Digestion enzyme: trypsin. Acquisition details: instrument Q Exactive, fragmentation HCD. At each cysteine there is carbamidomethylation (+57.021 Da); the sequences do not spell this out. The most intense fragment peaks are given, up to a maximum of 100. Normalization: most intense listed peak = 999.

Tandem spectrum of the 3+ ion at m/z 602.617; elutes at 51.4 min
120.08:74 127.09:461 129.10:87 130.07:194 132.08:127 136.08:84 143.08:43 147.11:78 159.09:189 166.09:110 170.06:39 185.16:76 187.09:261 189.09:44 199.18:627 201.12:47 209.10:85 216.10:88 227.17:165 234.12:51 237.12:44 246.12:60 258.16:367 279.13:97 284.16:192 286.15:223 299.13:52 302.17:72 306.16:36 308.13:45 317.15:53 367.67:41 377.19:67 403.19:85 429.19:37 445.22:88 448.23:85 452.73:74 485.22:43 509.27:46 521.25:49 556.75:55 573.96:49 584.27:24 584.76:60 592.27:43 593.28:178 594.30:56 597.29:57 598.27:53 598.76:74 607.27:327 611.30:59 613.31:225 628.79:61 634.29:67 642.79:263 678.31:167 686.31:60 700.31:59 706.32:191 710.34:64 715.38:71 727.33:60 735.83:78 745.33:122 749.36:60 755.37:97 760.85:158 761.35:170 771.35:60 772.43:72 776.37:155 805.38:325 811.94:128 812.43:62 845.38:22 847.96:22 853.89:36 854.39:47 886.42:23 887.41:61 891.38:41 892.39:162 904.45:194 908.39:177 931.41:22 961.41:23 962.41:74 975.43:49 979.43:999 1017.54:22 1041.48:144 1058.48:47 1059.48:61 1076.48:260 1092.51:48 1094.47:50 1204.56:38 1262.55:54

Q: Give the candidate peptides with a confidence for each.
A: VWTNTYHQYPAHAAF
Posterior probability: 0.99

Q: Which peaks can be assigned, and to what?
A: imm(F) at 120.08, imm(Y) at 136.08, imm(W) at 159.09, y1 at 166.09, y2 at 237.12, a2 at 258.16, b2 at 286.15, y4 at 445.22, y9++ at 521.25, y6 at 613.31, y12++ at 710.34, y13++ at 760.85, y13++ isotope at 761.35, y7 at 776.37, y14-NH3++ at 845.38, y14++ at 853.89, y14++ isotope at 854.39, y8-NH3 at 887.41, y9 at 1041.48, y10 at 1204.56

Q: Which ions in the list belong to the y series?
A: y1, y2, y4, y6, y7, y9, y10, y12, y13 and y14.

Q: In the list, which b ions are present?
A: b2.

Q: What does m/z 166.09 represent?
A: m/z 166.09 represents y1, namely the last residue (F), charge 1+.